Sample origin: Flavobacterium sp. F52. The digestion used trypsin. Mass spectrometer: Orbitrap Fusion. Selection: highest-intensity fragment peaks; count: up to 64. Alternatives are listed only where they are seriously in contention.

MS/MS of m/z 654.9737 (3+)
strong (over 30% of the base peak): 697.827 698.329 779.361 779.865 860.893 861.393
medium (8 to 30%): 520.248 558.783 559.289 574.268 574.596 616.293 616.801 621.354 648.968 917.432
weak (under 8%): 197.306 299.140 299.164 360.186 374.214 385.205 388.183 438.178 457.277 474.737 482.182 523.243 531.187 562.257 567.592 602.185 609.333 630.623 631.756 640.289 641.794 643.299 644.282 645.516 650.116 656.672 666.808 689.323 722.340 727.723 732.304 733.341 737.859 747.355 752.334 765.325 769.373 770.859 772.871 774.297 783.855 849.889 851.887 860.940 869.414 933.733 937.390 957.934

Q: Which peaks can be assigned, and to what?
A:
mz,ion
388.183,b3-H2O
558.783,y9 2+
559.289,y9 2+ 13C
616.293,y10 2+
621.354,y5
648.968,precursor-H2O 3+
689.323,y11-NH3 2+
697.827,y11 2+
698.329,y11 2+ 13C
779.361,y12 2+
779.865,y12 2+ 13C
851.887,y13-H2O 2+
860.893,y13 2+
861.393,y13 2+ 13C
917.432,y14 2+

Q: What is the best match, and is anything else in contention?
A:
1) EIYYYDHDDKPYLTK (99%)

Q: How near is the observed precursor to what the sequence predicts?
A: Error in ppm: -2.8 (calculated m/z 654.9755).

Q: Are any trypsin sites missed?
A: Zero.